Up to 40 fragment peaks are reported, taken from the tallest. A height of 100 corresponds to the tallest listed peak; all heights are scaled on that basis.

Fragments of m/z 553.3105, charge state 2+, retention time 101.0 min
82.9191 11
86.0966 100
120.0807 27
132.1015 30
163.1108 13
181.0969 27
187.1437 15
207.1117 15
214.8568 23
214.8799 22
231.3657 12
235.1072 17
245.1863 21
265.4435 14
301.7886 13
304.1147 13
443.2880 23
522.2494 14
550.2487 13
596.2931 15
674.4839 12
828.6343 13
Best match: FSTDVLPTLL
ID confidence: 99%
Could also be: -
Modifications: none
Matched intensity: 56%
Cleavages seen: 5 of 9
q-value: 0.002
Protein: Phosducin (Pdc, Q9QW08)
Protein's organism: Mus musculus
Measured neutral mass: 1104.606 Da
Termini: one end was not made by the enzyme
Residues whose order the peaks leave open: F1-S2, T3-V5, P7-T8
Peak identities:
82.9191 11 ?
86.0966 100 imm(L/I)
120.0807 27 imm(F)
132.1015 30 y1
163.1108 13 ?
181.0969 27 ?
187.1437 15 ?
207.1117 15 a2
214.8568 23 ?
214.8799 22 ?
231.3657 12 ?
235.1072 17 b2
245.1863 21 y2
265.4435 14 ?
301.7886 13 ?
304.1147 13 STD internal
443.2880 23 y4
522.2494 14 ?
550.2487 13 b5
596.2931 15 ?
674.4839 12 ?
828.6343 13 ?

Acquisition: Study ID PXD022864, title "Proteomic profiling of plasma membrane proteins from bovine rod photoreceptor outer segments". The study covers Bos taurus and Mus musculus. Experimental condition: material: retina serial section; section number: 4. The digestion used trypsin. Instrument = Q Exactive HF; fragmentation = HCD.